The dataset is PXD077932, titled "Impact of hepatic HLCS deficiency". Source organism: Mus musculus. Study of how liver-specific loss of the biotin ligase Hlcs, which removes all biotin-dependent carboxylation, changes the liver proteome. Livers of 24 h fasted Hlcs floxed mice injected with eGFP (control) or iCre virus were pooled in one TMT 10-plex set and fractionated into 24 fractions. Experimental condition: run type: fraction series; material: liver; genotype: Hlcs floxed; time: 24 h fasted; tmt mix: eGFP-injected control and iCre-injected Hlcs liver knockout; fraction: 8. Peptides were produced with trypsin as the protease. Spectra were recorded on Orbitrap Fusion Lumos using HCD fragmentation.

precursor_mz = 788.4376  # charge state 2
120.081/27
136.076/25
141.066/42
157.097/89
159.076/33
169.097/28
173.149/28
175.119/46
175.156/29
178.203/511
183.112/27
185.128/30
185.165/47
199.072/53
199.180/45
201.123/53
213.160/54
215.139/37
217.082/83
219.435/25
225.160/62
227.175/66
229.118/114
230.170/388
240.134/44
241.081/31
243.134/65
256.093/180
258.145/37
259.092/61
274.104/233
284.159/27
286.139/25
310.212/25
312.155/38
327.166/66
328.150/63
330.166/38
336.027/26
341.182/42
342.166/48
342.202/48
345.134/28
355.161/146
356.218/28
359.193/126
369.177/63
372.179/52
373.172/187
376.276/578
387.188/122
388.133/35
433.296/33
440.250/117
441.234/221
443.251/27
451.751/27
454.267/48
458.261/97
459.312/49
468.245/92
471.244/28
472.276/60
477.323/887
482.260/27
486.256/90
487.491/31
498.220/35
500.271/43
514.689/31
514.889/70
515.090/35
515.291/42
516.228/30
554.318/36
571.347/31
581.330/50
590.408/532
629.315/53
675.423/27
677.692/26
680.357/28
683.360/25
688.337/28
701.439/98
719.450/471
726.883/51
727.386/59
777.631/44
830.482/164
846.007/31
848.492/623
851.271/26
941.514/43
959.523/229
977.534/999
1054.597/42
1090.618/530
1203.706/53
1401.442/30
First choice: VGTDLLEEEITK[+229.1629] (99%)
Molecular formula: C66[13C]4H119N14[15N]O25
Mass error: +0.0 ppm
Bonds covered: 10 of 11
Protein: Elongation factor 1-delta (Eef1d, P57776)
Position in protein: 254-265
Taxon: Mus musculus
Neutral mass: 1574.861 Da
Order not shown by the fragments: V1-G2
Peak annotations:
- y1+, 376.276
- y2+, 477.323
- y3+, 590.408
- y4+, 719.450
- y5+, 848.492
- y6+, 977.534
- y7+, 1090.618
- y8+, 1203.706
- b2+, 157.097
- b3+, 258.145
- b4+, 373.172
- b5+, 486.256
- y2-H2O+, 459.312
- y4-H2O+, 701.439
- y5-H2O+, 830.482
- y6-H2O+, 959.523
- b3-H2O+, 240.134
- b4-H2O+, 355.161
- b5-H2O+, 468.245
- b6-H2O+, 581.330
- a5+, 458.261
- internal GT-H2O, 141.066
- internal GT, 159.076
- internal TD-H2O, 199.072
- internal LL-CO, 199.180
- internal DL-CO, 201.123
- internal IT, 215.139
- internal TD, 217.082
- internal LL, 227.175
- internal DL, 229.118
- internal EE-H2O, 241.081
- internal LE, 243.134
- internal GTD-H2O, 256.093
- internal EE, 259.092
- internal GTD, 274.104
- internal TDL-H2O, 312.155
- internal TDL, 330.166
- internal DLL, 342.202
- internal LLE, 356.218
- internal LEE, 372.179
- internal GTDL, 387.188
- internal EEE, 388.133
- internal TDLL, 443.251
- internal DLLE, 471.244
- whole tag, 230.170